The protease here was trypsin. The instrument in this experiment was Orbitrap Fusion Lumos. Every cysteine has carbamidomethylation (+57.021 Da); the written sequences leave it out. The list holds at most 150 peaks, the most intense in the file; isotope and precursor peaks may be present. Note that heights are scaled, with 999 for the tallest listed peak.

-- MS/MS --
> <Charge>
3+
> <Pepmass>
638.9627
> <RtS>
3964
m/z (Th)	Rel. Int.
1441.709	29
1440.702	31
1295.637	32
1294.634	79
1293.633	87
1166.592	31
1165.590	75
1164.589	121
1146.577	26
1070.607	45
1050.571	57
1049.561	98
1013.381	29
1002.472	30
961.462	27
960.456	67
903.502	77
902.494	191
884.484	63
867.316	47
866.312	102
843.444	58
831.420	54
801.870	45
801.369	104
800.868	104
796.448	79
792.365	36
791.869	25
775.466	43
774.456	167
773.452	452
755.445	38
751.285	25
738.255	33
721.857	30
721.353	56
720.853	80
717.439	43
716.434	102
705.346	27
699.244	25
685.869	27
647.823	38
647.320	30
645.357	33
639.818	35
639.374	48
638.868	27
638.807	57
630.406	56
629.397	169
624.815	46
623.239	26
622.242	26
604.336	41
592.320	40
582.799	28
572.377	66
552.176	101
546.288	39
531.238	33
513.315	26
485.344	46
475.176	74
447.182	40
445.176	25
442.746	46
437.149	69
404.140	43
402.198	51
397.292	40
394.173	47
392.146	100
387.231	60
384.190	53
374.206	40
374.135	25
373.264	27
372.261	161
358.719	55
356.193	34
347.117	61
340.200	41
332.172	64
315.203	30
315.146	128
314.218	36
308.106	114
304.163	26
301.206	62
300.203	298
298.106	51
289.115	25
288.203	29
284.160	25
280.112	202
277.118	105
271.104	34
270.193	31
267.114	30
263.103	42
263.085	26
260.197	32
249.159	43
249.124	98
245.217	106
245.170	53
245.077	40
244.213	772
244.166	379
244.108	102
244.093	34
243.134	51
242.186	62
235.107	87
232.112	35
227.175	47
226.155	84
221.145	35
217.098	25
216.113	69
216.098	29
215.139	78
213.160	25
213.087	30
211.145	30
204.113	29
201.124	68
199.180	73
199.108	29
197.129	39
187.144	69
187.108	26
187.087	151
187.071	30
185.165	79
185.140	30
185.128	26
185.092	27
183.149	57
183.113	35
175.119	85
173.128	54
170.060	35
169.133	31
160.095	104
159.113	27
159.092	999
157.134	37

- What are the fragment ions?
  244.166 -> y2+; 372.261 -> y3+; 485.344 -> y4+; 572.377 -> y5+; 629.397 -> y6+; 315.203 -> y6++; 716.434 -> y7+; 358.719 -> y7++; 773.452 -> y8+; 387.231 -> y8++; 902.494 -> y9+; 1049.561 -> y10+; 1164.589 -> y11+; 582.799 -> y11++; 1293.633 -> y12+; 647.320 -> y12++; 1440.702 -> y13+; 720.853 -> y13++; 800.868 -> y14++; 315.146 -> b3+; 475.176 -> b4+; 622.242 -> b5+; 751.285 -> b6+; 866.312 -> b7+; 1013.381 -> b8+; 226.155 -> y2-H2O+; 755.445 -> y8-H2O+; 884.484 -> y9-H2O+; 442.746 -> y9-H2O++; 1146.577 -> y11-H2O+; 791.869 -> y14-H2O++; 447.182 -> a4+; 173.128 -> internal-SI-CO; 183.113 -> internal-SI-H2O; 187.071 -> internal-EG; 201.124 -> internal-SI; 216.113 -> internal-GW-CO; 235.107 -> internal-DF-CO; 244.108 -> internal-GW; 245.077 -> internal-ED; 249.124 -> internal-FE-CO; 263.103 -> internal-DF; 277.118 -> internal-FE; 280.112 -> internal-CF-CO; 289.115 -> internal-GSGS; 308.106 -> internal-CF; 347.117 -> internal-WC; 374.135 -> internal-FED-H2O; 392.146 -> internal-FED; 404.140 -> internal-GWC; 437.149 -> internal-CFE; 552.176 -> internal-CFED; 159.092 -> Imm-W; 160.095 -> Imm-W 13C; 245.170 -> y2+ 13C; 373.264 -> y3+ 13C; 630.406 -> y6+ 13C; 647.823 -> y12++ 13C; 717.439 -> y7+ 13C; 721.353 -> y13++ 13C; 721.857 -> y13++ 13C2; 774.456 -> y8+ 13C; 775.466 -> y8+ 13C2; 792.365 -> y14-H2O++ 13C; 801.369 -> y14++ 13C; 801.870 -> y14++ 13C2; 867.316 -> b7+ 13C; 903.502 -> y9+ 13C; 1050.571 -> y10+ 13C; 1165.590 -> y11+ 13C; 1166.592 -> y11+ 13C2; 1294.634 -> y12+ 13C; 1295.637 -> y12+ 13C2; 1441.709 -> y13+ 13C

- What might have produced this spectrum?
  AGWCFEDFEGSGSIKPK
How sure: 99%
Probable second peptide in the scan: IKEETEIIEGEVEELR, charge 3, m/z 639.33; its peaks: 175.119 -> y1+; 242.186 -> b2+; 288.203 -> y2+; 546.288 -> y4+; 645.357 -> y5+; 831.420 -> y7+; 843.444 -> b7+